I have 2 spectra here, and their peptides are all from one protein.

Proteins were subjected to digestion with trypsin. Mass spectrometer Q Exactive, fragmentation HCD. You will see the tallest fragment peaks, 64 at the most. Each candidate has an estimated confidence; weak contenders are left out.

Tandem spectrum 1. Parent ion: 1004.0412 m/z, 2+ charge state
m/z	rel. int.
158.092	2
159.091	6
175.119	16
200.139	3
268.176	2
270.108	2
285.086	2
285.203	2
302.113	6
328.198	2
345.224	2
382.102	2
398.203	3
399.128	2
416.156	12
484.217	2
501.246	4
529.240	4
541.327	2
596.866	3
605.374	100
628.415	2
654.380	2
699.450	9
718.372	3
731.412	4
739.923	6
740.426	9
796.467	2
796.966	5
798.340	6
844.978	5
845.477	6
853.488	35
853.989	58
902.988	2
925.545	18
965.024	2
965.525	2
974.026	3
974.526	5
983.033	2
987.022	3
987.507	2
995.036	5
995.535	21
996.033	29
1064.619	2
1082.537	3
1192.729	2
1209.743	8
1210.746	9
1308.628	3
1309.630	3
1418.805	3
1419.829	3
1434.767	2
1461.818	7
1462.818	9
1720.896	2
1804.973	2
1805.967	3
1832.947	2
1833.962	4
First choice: WDNLPGDKRPEAGLLGIR, high
Interpreted peaks: 158.09 y1-NH3; 159.09 immonium W; 175.12 y1; 270.11 int PGD; 285.20 int KR; 302.11 b2; 328.20 y3-NH3; 345.22 y3; 398.20 int PGDK; 399.13 b3-NH3; 416.16 b3; 501.25 a4; 529.24 b4; 541.33 y10²⁺; 596.87 y11-NH3²⁺; 605.37 y11²⁺; 628.42 y6; 654.38 y12-NH3²⁺; 699.45 y7; 731.41 y14-NH3²⁺; 739.92 y14²⁺; 740.43 y14²⁺ 13C; 796.47 y15²⁺; 798.34 b7; 844.98 y16-NH3²⁺; 845.48 y16-NH3²⁺ 13C; 853.49 y16²⁺; 853.99 y16²⁺ 13C; 925.55 y9; 995.04 precursor-H2O²⁺; 995.54 precursor-NH3²⁺; 996.03 precursor-NH3²⁺ 13C; 1064.62 y10-NH3; 1082.54 b9; 1209.74 y11; 1210.75 y11 13C; 1308.63 b11; 1309.63 b11 13C; 1461.82 y14-NH3; 1462.82 y14-NH3 13C; 1804.97 a17; 1832.95 b17

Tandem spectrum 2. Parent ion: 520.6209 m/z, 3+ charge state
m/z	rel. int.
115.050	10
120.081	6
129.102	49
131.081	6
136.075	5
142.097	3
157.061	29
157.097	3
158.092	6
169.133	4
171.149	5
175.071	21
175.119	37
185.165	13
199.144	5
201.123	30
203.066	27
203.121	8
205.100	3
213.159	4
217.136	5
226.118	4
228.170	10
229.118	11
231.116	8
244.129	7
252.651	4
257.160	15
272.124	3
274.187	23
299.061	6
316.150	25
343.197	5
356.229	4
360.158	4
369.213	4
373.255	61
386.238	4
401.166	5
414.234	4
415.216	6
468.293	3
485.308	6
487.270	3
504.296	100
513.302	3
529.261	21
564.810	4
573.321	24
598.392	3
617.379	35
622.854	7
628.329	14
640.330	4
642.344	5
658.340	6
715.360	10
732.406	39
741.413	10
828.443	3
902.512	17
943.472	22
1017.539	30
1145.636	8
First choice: SDIVKDGIDIMVVR, high
Interpreted peaks: 158.09 y1-NH3; 171.15 int VV-CO; 175.07 a2; 175.12 y1; 185.17 int IV-CO; 199.14 int VV; 201.12 int DI-CO; 203.07 b2; 203.12 int MV-CO; 213.16 int IV; 228.17 int VK; 229.12 int DI; 231.12 int MV; 244.13 int KD; 252.65 y4²⁺; 257.16 y2-NH3; 274.19 y2; 316.15 b3; 343.20 int VKD; 356.23 y3-NH3; 360.16 int DIM; 373.26 y3; 401.17 int DGID; 414.23 int KDGI; 415.22 b4; 487.27 y4-NH3; 504.30 y4; 564.81 y10-NH3²⁺; 573.32 y10²⁺; 617.38 y5; 622.85 y11²⁺; 640.33 b6-H2O; 658.34 b6; 715.36 b7; 732.41 y6; 828.44 b8; 902.51 y8; 943.47 b9; 1017.54 y9; 1145.64 y10

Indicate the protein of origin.
3-isopropylmalate dehydrogenase (leuB, A3DHI2, Acetivibrio thermocellus).

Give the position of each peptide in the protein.
WDNLPGDKRPEAGLLGIR (80-97), SDIVKDGIDIMVVR (123-136).

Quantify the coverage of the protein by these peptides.
covered=32; length=362 residues; coverage=9%